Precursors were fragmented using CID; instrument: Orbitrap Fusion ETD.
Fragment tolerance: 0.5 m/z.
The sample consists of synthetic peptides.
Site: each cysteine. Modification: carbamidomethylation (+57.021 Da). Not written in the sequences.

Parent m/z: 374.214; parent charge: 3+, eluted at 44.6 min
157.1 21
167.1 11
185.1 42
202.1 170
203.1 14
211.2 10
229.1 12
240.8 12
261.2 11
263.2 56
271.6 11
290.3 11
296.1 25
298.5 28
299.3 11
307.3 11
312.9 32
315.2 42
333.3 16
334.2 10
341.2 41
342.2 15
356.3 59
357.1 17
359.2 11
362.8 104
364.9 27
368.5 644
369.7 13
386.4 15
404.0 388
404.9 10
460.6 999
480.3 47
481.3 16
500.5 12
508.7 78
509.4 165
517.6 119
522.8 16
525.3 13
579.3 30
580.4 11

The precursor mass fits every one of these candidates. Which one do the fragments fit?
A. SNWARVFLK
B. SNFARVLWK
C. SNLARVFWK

C
Ion types: b and y; matched: 3 for A, 6 for B and 14 for C.

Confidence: 0.99
Marked peaks: [(460.6, "y7++"), (404.0, "y6++"), (202.1, "b2"), (517.6, "y8++"), (480.3, "y3"), (579.3, "y4"), (481.3, "y3 iso1"), (580.4, "y4 iso1")]